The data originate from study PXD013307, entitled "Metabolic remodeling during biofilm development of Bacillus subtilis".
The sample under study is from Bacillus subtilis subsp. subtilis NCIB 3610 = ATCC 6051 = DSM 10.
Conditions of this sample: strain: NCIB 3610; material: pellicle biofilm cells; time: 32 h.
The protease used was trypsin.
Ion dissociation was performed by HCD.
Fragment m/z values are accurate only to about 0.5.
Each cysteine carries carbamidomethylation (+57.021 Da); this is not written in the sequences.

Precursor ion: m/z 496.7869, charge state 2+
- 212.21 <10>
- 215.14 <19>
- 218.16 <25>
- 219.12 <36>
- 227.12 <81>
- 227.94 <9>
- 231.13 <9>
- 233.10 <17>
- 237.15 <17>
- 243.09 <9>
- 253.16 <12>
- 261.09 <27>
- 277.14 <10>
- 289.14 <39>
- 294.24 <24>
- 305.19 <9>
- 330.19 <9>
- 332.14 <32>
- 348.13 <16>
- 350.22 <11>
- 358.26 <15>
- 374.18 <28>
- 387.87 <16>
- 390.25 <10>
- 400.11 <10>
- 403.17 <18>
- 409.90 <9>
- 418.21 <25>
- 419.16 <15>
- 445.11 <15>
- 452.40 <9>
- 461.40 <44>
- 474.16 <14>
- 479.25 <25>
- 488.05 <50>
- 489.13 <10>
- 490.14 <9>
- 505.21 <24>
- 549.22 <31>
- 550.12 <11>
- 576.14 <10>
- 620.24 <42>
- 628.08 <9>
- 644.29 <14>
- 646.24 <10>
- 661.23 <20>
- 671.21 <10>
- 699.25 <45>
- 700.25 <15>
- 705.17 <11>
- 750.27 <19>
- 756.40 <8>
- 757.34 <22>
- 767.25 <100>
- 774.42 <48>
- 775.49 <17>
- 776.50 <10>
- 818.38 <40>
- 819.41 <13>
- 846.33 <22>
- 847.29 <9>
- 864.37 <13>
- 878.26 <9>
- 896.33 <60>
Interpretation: AFIRPNFK
Posterior probability: 0.99
Modified residues: none
Elemental formula: C48H73N13O10
Theoretical neutral mass: 991.5603 Da
Precursor mass error: -1.1 ppm
Intensity explained: 31%
Protein: Uncharacterized protein YceG (yceG, O34809)
Observed mass: 991.559 Da
Order not fixed by the main ion series: P5-N6
Fragment ions:
219.12: b2
253.16: y4++
277.14: y2-NH3
294.24: y2
332.14: b3
387.87: y6++
390.25: y3-H2O
461.40: y7++
488.05: precursor-H2O++
505.21: y4
661.23: y5
699.25: b6
700.25: b6 isotope
774.42: y6
775.49: y6 isotope
846.33: b7
847.29: b7 isotope